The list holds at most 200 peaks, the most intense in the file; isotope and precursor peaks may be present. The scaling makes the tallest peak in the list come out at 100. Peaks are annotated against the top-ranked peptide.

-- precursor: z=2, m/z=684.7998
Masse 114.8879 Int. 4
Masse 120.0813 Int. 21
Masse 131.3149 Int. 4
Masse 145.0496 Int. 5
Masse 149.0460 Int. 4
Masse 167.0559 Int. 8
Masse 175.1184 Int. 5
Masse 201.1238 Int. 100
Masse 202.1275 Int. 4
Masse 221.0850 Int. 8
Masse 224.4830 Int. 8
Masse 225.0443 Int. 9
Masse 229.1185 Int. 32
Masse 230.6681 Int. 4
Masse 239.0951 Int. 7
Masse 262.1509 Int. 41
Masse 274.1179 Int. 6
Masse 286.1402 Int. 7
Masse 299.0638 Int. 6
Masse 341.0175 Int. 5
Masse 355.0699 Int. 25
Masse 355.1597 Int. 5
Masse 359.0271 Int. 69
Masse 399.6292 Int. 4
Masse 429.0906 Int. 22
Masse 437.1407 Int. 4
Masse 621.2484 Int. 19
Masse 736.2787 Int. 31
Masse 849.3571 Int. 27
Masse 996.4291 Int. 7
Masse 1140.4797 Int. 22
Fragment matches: 175.1184 y1 +R, 262.1509 y2 +S, 621.2484 y5 +EDD, 736.2787 y6 +D, 849.3571 y7 +I, 996.4291 y8 +F, 1140.4797 y10 +GS, 229.1185 b2 +DI, 286.1402 b3 +G, 355.1597 b4-H2O, 201.1238 a2, 120.0813 imm F, 202.1275 a2 isotope
Top hit: DIGSFIDEDDSR, probability 0.99
Elemental formula: C56H85N15O25
Calculated mass: 1367.5841 Da
Backbone bonds with an ion: 8 of 11
Order not shown by the fragments: D1-I2, E8-D10

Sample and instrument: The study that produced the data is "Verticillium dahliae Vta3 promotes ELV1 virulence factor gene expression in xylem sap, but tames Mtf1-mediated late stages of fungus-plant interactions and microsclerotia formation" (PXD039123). The sample was obtained from Verticillium dahliae JR2. The study examines how the transcription factor Vta3 of the tomato wilt fungus Verticillium dahliae controls virulence genes and the regulator Mtf1. For proteomics, GFP-Trap pull-downs from the wild type, a free-GFP strain and a Vta3-GFP strain tested whether Mtf1 co-purifies with Vta3. Digestion protease: trypsin. The instrument was Q Exactive HF. The peak lists were processed by MaxQuant, which moves fragments of known charge to their 1+ m/z.